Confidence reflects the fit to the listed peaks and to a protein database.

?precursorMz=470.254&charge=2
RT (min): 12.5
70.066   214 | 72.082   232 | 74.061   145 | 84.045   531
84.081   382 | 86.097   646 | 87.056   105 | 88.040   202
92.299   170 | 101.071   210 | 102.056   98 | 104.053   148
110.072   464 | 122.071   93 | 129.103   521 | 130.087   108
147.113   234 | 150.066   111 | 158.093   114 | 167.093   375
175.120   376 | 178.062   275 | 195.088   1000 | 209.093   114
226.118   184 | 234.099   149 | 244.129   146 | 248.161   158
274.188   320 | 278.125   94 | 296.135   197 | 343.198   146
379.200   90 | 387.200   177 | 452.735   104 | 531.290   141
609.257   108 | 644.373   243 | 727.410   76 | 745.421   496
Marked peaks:
y1+: 175.120
y2+: 274.188
y4+: 531.290
y5+: 644.373
y6+: 745.421
b2+: 195.088
b3+: 296.135
y1-NH3+: 158.093
y6-H2O+: 727.410
b3-H2O+: 278.125
a2+: 167.093
TIQ internal: 343.198
immonium V: 72.082
immonium T: 74.061
immonium E-H2O: 84.045
immonium L/I: 86.097
immonium Q: 101.071
immonium E: 102.056
immonium H: 110.072
Match: GHTIQEVR, probability 99%
Modifications: none; Theoretical neutral mass: 938.4934 Da; Share of listed intensity explained: 61%; Observed mass: 938.493 Da; Stretches of unproven order: G1-H2, Q5-E6

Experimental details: Proteins were subjected to digestion with trypsin. Fragmentation: HCD.